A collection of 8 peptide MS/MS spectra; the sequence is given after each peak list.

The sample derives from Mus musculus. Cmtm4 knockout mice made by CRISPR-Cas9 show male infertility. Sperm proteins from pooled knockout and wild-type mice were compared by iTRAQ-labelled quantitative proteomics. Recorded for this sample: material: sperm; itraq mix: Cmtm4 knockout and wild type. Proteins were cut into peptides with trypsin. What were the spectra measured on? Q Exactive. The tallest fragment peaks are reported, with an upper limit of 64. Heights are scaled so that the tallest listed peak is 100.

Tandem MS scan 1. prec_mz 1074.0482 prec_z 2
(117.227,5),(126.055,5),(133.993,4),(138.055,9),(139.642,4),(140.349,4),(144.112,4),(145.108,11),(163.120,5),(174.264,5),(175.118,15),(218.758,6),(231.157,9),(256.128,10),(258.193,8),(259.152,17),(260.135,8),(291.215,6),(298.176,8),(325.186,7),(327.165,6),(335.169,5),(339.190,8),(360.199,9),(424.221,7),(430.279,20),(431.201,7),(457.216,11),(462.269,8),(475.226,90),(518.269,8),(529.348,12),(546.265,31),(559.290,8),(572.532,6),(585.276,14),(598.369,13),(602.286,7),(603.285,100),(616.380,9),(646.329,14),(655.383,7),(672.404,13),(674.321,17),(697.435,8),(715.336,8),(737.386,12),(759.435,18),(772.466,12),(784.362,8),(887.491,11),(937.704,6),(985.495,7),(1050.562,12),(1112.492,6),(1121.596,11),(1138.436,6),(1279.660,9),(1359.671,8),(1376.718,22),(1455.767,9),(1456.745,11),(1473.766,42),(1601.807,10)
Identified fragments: {"175.118": "y1 +R", "462.269": "y4 +SLS", "672.404": "y6 +PL", "759.435": "y7 +S", "887.491": "y8 +Q", "1050.562": "y9 +Y", "1121.596": "y10 +A", "1279.660": "y12 +GT", "1376.718": "y13 +P", "1473.766": "y14 +P", "737.386": "y14++", "259.152": "b1 +(itraq4)-N", "360.199": "b2 +T", "475.226": "b3 +N(deam)", "546.265": "b4 +A", "603.285": "b5 +G", "674.321": "b6 +A", "655.383": "y6-NH3", "1455.767": "y14-H2O", "1456.745": "y14-NH3", "457.216": "b3-H2O", "585.276": "b5-H2O", "231.157": "a1", "518.269": "a4", "646.329": "a6", "256.128": "int. PGT", "298.176": "int. SPL", "327.165": "int. PGTA", "424.221": "int. PPGTA", "145.108": "whole tag"}
Interpretation: (itraq4)-NTN(deam)AGAPPGTAYQSPLSLSR
Conf.: very high, 98%
Modified residues: an iTRAQ 4-plex tag on the N-terminus and deamidation on N3

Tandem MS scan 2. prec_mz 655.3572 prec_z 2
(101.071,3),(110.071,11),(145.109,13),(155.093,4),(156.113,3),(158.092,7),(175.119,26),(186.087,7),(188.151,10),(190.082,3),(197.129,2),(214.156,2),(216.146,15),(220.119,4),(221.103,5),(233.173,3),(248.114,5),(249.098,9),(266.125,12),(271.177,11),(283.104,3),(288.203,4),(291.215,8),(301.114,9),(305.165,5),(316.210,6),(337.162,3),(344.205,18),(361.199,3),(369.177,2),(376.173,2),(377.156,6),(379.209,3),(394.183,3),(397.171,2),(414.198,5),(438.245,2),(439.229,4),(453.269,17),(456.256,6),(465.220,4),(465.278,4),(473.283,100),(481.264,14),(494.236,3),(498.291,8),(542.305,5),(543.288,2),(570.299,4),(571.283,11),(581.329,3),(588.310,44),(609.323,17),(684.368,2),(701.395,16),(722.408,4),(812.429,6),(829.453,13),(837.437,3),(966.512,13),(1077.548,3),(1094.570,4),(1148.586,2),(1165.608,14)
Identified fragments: {"175.119": "y1 +R", "288.203": "y2 +L", "473.283": "y4 +GQ", "588.310": "y5 +N(deam)", "701.395": "y6 +I", "829.453": "y7 +Q", "966.512": "y8 +H", "1094.570": "y9 +Q", "216.146": "b1 +(itraq4)-A", "344.205": "b2 +Q", "481.264": "b3 +H", "609.323": "b4 +Q", "722.408": "b5 +I", "837.437": "b6 +N(deam)", "158.092": "y1-NH3", "271.177": "y2-NH3", "456.256": "y4-NH3", "571.283": "y5-NH3", "684.368": "y6-NH3", "812.429": "y7-NH3", "1077.548": "y9-NH3", "188.151": "a1", "316.210": "a2", "453.269": "a3", "581.329": "a4", "186.087": "int. GQ", "266.125": "int. QH", "301.114": "int. N(deam)GQ", "379.209": "int. HQI", "394.183": "int. QHQ", "414.198": "int. QIN(deam)G", "494.236": "int. HQIN(deam)", "101.071": "imm. Q", "110.071": "imm. H", "145.109": "whole tag"}
Interpretation: (itraq4)-AQHQIN(deam)GQLR
Conf.: very high, 99%
Modified residues: an iTRAQ 4-plex tag on the N-terminus and deamidation on N6

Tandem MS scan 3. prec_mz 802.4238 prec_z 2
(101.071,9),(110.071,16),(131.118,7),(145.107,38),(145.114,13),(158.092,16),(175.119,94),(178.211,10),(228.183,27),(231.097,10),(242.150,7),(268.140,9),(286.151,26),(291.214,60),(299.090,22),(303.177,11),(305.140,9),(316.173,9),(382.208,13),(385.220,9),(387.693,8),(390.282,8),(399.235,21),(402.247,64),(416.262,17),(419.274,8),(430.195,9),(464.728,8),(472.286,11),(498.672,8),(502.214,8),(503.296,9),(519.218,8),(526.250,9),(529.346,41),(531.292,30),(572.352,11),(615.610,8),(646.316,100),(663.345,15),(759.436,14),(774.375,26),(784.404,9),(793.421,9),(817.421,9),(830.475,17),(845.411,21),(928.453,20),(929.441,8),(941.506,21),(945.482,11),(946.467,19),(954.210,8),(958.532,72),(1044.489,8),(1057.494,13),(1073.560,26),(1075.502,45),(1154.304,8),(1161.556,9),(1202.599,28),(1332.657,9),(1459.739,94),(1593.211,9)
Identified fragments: {"175.119": "y1 +R", "303.177": "y2 +Q", "416.262": "y3 +L", "529.346": "y4 +I", "759.436": "y6 +TE", "830.475": "y7 +A", "958.532": "y8 +Q", "1073.560": "y9 +D", "1202.599": "y10 +E", "402.247": "b2 +K(itraq4)E", "531.292": "b3 +E", "646.316": "b4 +D", "774.375": "b5 +Q", "845.411": "b6 +A", "946.467": "b7 +T", "1075.502": "b8 +E", "158.092": "y1-NH3", "286.151": "y2-NH3", "399.235": "y3-NH3", "941.506": "y8-NH3", "385.220": "b2-NH3", "928.453": "b7-H2O", "929.441": "b7-NH3", "464.728": "b7-H2O++", "1057.494": "b8-H2O", "503.296": "a3", "817.421": "a6", "793.421": "prec-H2O++", "231.097": "int. TE", "242.150": "int. LQ", "430.195": "int. QATE", "101.071": "imm. Q"}
Interpretation: K(itraq4)EEDQATEILQR
Conf.: high, 90%
Other contenders: (itraq4)-KEEDQATEILQR, very low, 10%
Same sequence; the site is what is uncertain.
Modified residues: an iTRAQ 4-plex tag on K1

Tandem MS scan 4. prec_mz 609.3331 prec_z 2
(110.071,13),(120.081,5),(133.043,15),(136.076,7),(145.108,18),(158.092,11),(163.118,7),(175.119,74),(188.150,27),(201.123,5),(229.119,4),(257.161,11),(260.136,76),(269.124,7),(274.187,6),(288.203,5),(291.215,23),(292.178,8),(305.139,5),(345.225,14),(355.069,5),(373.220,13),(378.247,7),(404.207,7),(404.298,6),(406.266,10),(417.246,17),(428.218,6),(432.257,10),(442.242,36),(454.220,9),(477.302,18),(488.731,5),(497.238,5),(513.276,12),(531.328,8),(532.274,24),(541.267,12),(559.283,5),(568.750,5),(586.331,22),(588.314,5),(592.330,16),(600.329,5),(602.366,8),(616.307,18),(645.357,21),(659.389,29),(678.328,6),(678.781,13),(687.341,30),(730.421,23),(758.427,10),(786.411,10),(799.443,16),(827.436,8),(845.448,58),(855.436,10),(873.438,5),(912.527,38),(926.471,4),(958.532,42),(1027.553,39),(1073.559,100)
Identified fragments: {"175.119": "y1 +R", "274.187": "y2 +V", "345.225": "y3 +A", "432.257": "y4 +S", "531.328": "y5 +V", "602.366": "y6 +A", "659.389": "y7 +G", "730.421": "y8 +A", "845.448": "y9 +S(fo)", "958.532": "y10 +L", "260.136": "b1 +(itraq4)-D", "373.220": "b2 +L", "559.283": "b4 +S(fo)A", "616.307": "b5 +G", "687.341": "b6 +A", "786.411": "b7 +V", "873.438": "b8 +S", "158.092": "y1-NH3", "257.161": "y2-NH3", "827.436": "y9-H2O", "855.436": "b8-H2O", "926.471": "b9-H2O", "588.314": "a5", "600.329": "prec-H2O++", "201.123": "int. LS(fo)-CO", "229.119": "int. LS(fo)", "145.108": "whole tag"}
Interpretation: (itraq4)-DLS(fo)AGAVSAVR
Conf.: high, 90%
Modified residues: an iTRAQ 4-plex tag on the N-terminus and formylation on S3

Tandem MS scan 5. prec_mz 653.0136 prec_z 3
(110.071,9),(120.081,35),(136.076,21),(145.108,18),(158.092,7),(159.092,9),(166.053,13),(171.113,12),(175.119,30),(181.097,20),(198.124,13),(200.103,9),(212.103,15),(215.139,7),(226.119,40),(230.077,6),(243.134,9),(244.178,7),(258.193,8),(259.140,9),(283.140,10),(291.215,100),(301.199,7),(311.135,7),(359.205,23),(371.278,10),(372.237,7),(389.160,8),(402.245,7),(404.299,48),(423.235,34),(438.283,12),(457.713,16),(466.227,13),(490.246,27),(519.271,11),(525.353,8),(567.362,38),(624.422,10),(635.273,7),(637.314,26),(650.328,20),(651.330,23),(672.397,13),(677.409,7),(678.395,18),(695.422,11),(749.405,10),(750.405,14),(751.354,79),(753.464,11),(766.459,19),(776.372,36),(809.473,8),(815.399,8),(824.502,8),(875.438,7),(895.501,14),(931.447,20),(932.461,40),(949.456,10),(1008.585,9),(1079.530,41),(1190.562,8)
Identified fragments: {"291.215": "y1 +K(itraq4)", "404.299": "y2 +I", "567.362": "y3 +Y", "695.422": "y4 +Q", "766.459": "y5 +A", "895.501": "y6 +E", "1008.585": "y7 +L", "244.178": "b1 +(itraq4)-V", "359.205": "b2 +N(deam)", "490.246": "b3 +M", "637.314": "b4 +F", "751.354": "b5 +N", "949.456": "b7 +PT", "677.409": "y4-H2O", "678.395": "y4-NH3", "931.447": "b7-H2O", "200.103": "int. AQ", "212.103": "int. NP", "215.139": "int. TL", "243.134": "int. LE", "120.081": "imm. F", "136.076": "imm. Y", "145.108": "whole tag"}
Interpretation: (itraq4)-VN(deam)MFNPTLEAQYIK(itraq4)
Conf.: very high, 99%
Modified residues: an iTRAQ 4-plex tag on the N-terminus, deamidation on N2 and an iTRAQ 4-plex tag on K14

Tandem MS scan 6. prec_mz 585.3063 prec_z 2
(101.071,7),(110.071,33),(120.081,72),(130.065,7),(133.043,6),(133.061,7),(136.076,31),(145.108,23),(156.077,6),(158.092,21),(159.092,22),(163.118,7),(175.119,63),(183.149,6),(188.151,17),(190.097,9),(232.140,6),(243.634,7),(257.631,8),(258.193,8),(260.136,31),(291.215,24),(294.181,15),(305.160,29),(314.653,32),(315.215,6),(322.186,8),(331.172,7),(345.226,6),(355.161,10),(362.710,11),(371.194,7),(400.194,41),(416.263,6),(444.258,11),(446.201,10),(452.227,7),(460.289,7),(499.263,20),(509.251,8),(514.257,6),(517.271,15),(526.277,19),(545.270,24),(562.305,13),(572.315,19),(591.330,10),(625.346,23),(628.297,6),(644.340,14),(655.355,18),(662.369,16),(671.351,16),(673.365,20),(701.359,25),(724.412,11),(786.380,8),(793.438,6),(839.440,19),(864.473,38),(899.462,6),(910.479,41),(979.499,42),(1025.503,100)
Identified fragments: {"175.119": "y1 +R", "322.186": "y2 +F", "526.277": "y4 +GF", "625.346": "y5 +V", "724.412": "y6 +V", "362.710": "y6++", "839.440": "y7 +S(fo)", "910.479": "y8 +A", "260.136": "b1 +(itraq4)-D", "331.172": "b2 +A", "446.201": "b3 +S(fo)", "545.270": "b4 +V", "644.340": "b5 +V", "701.359": "b6 +G", "158.092": "y1-NH3", "305.160": "y2-NH3", "452.227": "y3-NH3", "509.251": "y4-NH3", "232.140": "a1", "517.271": "a4", "673.365": "a6", "371.194": "int. S(fo)VVG", "120.081": "imm. F", "145.108": "whole tag"}
Interpretation: (itraq4)-DAS(fo)VVGFFR
Conf.: high, 90%
Modified residues: an iTRAQ 4-plex tag on the N-terminus and formylation on S3

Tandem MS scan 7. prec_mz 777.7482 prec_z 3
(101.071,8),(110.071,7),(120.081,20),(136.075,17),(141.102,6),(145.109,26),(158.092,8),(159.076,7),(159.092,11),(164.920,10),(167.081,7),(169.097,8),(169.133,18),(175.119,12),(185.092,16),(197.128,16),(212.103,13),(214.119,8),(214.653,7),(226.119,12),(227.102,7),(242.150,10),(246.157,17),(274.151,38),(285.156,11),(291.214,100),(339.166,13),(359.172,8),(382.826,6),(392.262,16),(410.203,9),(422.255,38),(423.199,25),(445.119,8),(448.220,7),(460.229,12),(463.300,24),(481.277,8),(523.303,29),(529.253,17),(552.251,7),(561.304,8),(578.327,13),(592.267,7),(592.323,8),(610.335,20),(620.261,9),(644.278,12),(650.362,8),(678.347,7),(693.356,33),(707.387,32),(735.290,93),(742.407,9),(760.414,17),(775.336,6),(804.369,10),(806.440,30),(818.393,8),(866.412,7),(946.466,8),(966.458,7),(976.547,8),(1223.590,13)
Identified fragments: {"291.214": "y1 +K(itraq4)", "392.262": "y2 +T", "463.300": "y3 +A", "578.327": "y4 +D", "693.356": "y5 +D", "806.440": "y6 +I", "976.547": "y8 +AV", "159.076": "b2 +AS", "448.220": "b5 +AFA", "561.304": "b6 +L", "818.393": "b8 +QE", "946.466": "b9 +Q", "212.103": "b3-H2O", "359.172": "b4-H2O", "285.156": "int. VNA", "481.277": "int. PVVNA", "101.071": "imm. Q", "120.081": "imm. F", "145.109": "whole tag"}
Interpretation: ASAFALQEQPVVNAVIDDATK(itraq4)
Conf.: very high, 99%
Modified residues: an iTRAQ 4-plex tag on K21

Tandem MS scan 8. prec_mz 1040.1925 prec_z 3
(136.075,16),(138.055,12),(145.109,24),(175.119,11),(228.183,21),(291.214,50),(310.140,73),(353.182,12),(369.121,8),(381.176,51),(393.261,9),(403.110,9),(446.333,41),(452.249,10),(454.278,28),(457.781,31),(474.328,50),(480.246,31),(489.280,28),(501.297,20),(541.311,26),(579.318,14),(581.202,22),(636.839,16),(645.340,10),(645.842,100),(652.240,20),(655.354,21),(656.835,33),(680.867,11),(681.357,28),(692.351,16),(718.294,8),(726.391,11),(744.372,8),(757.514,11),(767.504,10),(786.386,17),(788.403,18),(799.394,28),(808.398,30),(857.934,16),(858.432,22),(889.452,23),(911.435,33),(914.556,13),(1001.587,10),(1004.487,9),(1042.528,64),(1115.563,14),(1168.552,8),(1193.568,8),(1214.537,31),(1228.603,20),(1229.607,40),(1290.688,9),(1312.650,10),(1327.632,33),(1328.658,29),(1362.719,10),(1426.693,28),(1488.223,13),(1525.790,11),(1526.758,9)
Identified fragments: {"291.214": "y1 +K(itraq4)", "454.278": "y2 +Y", "541.311": "y3 +S", "655.354": "y4 +N", "726.391": "y5 +A", "889.452": "y6 +Y", "1214.537": "y9 +STD(na)", "1327.632": "y10 +L", "1426.693": "y11 +V", "474.328": "b2 +(itraq4)-GK(itraq4)", "393.261": "b5++ +PTL", "914.556": "b6 +E", "457.781": "b6++", "1001.587": "b7 +S", "501.297": "b7++", "1290.688": "b10 +SSD", "645.842": "b10++", "681.357": "b11++ +A", "1115.563": "b19++", "767.504": "b5-H2O", "579.318": "b9-H2O++", "636.839": "b10-H2O++", "788.403": "b13-H2O++", "446.333": "a2", "136.075": "imm. Y", "145.109": "whole tag"}
Interpretation: (itraq4)-GK(itraq4)PTLESSSDAMTVVLSTDYANSYK(itraq4) and a sodium ion in place of a proton (+21.982 Da), position not fixed by the fragments
Conf.: high, 90%